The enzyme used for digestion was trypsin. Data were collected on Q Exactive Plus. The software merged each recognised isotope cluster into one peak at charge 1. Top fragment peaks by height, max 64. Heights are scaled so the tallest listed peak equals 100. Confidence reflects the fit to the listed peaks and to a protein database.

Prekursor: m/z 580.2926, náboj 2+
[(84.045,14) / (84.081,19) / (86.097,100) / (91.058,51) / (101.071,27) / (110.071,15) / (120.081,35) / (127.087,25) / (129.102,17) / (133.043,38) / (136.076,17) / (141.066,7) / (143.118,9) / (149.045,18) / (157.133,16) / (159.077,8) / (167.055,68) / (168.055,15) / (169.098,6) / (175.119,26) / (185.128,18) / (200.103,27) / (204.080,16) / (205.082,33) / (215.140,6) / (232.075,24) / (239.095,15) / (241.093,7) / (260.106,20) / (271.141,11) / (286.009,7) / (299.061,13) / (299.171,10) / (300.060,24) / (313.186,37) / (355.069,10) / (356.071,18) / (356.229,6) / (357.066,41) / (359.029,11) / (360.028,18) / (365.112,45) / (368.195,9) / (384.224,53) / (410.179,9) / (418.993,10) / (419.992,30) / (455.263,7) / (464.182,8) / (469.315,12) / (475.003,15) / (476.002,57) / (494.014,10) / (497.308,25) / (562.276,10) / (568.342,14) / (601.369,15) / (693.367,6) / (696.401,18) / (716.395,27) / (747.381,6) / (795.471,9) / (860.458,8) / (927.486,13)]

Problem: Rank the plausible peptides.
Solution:
* LAQAIAQVC[+57.0215]AD - 0.99

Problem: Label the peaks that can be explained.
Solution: 86.097: immonium L/I, 384.224: b4, 365.112: y3, 133.043: immonium C(cam), 313.186: b3, 205.082: y2, 101.071: immonium Q, 497.308: b5, 696.401: b7, 185.128: b2, 157.133: a2, 84.045: immonium Q-NH3, 568.342: b6, 469.315: a5, 271.141: internal AQA, 299.171: internal AQV, 795.471: b8, 464.182: y4, 356.229: a4

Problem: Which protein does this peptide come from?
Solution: Aromatic-amino-acid aminotransferase (phhC, P43336), residues 389 to 399.

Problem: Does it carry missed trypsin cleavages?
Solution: Missed sites: 0.